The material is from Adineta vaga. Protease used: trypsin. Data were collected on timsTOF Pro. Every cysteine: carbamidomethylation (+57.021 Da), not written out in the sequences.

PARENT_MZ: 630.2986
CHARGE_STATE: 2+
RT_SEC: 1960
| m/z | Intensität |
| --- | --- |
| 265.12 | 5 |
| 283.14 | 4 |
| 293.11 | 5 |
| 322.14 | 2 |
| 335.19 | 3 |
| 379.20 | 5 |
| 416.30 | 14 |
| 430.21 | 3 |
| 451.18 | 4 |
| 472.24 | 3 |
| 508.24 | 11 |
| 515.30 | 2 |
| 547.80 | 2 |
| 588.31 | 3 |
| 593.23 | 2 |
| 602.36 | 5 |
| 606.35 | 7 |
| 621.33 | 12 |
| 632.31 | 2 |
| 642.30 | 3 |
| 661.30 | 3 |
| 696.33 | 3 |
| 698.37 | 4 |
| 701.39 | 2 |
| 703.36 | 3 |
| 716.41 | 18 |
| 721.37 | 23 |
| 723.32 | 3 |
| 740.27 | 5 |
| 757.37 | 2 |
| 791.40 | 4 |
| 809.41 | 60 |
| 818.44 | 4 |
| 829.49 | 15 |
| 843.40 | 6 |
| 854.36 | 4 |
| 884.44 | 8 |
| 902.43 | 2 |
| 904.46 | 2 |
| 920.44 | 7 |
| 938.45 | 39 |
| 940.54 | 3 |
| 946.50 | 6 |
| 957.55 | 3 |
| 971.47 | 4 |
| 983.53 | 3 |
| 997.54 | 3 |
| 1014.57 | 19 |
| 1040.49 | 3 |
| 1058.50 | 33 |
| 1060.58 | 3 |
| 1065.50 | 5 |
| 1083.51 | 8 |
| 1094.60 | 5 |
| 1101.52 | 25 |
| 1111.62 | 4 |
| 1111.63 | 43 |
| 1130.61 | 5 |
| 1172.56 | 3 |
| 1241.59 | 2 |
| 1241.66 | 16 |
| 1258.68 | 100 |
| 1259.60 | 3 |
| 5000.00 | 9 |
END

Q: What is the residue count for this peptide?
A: Number of residues: 11.

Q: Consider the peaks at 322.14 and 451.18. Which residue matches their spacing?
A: The spacing of 129.04 matches glutamate (E), whose residue mass is 129.04.

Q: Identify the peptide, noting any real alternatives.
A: SAYESTIETMK
Estimated probability: 0.99

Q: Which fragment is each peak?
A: y3 = 379.20, y4 = 508.24, y5 = 621.33, y7 = 809.41, y8 = 938.45, y9 = 1101.52, y10 = 1172.56, b3 = 322.14, b4 = 451.18, y7-H2O = 791.40, y8-H2O = 920.44, y9-H2O = 1083.51

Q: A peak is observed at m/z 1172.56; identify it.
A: What appears at m/z 1172.56 is y10, namely the last 10 residues (AYESTIETMK), charge 1+.

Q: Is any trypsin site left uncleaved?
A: No missed sites.